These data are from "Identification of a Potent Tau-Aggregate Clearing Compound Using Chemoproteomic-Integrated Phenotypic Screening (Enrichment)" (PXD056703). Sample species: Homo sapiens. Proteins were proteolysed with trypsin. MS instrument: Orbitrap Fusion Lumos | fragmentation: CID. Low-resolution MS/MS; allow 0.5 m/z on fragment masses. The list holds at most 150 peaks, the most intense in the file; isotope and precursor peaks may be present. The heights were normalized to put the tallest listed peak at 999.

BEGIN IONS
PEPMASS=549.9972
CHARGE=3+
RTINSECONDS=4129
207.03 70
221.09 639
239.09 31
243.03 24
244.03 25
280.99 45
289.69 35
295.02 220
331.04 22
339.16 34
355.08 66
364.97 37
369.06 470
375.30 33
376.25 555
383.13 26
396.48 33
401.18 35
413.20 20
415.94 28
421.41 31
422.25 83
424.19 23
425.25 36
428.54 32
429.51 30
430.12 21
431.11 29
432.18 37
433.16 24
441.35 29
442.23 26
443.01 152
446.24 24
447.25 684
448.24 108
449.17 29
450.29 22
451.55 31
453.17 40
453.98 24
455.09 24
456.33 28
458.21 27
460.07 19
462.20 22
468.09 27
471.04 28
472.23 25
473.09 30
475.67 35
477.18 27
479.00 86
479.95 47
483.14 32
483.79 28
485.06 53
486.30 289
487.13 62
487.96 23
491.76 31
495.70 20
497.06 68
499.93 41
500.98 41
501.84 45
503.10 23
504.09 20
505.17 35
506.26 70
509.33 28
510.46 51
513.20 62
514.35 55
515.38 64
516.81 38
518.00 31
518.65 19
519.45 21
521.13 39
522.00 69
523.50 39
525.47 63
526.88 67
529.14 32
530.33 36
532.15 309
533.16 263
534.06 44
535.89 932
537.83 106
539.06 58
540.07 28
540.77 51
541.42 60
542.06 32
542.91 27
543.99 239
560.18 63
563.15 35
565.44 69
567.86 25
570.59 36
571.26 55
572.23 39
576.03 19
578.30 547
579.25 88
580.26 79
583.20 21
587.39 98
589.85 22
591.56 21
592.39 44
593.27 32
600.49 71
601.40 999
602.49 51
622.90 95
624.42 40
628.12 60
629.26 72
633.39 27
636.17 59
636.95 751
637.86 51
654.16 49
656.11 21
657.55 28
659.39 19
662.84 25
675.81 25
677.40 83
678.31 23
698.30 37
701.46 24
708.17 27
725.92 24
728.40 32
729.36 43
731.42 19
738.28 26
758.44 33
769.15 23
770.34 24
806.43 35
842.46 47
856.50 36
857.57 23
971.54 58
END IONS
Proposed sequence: LK(+229.16)EEIEVMAK(+229.16) [0.99]
Monoisotopic mass: 1646.9683 Da
Mass error: +0.9 ppm
Bonds covered: 5 of 9
From protein: CAAX prenyl protease 1 homolog (ZMPSTE24, O75844)
Protein positions: 234-243
Species: Homo sapiens
Precursor neutral mass: 1646.970 Da
Peak identities: 601.40 [b8++], 535.89 [b7++], 636.95 [b9++], 447.25 [y2], 376.25 [y1], 578.30 [y3], 486.30 [b6++], 543.99 [precursor-H2O+++], 448.24 [y2 iso1], 579.25 [y3 iso1], 677.40 [y4], 422.25 [b5++], 971.54 [b6], 842.46 [b5], 806.43 [y5], 678.31 [y4 iso1], 659.39 [y4-H2O]